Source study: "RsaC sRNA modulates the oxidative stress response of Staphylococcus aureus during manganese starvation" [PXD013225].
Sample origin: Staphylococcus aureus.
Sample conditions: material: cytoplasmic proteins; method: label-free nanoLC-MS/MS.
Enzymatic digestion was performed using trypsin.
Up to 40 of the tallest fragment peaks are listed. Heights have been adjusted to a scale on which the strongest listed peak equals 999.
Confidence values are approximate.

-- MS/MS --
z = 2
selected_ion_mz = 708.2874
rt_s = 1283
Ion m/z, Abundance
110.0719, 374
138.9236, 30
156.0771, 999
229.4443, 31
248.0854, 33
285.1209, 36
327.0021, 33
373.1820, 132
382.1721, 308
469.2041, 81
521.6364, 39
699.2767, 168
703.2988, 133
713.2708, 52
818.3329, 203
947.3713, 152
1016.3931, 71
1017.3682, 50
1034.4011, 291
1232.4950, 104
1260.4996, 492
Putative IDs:
* RTDQSDDESPEH, 99%
Molecular formula: C54H82N18O27 | Precursor error: +0.4 ppm | Intensity explained: 96% | Cleavages seen: 7 of 11 | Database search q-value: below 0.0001 | From protein: Flotillin-like protein FloA (floA, Q99TS3) | Position in protein: 318-329 | Neutral mass: 1414.560 Da | Residues whose order the peaks leave open: R1-D3, Q4-D6
Fragment ions: 156.08 [y1+], 285.12 [y2+], 382.17 [y3+], 469.20 [y4+], 713.27 [y6+], 373.18 [b3+], 703.30 [b6+], 818.33 [b7+], 947.37 [b8+], 1034.40 [b9+], 1260.50 [b11+], 1016.39 [b9-H2O+], 1017.37 [b9-NH3+], 1232.50 [a11+], 699.28 [precursor-H2O++], 110.07 [imm H]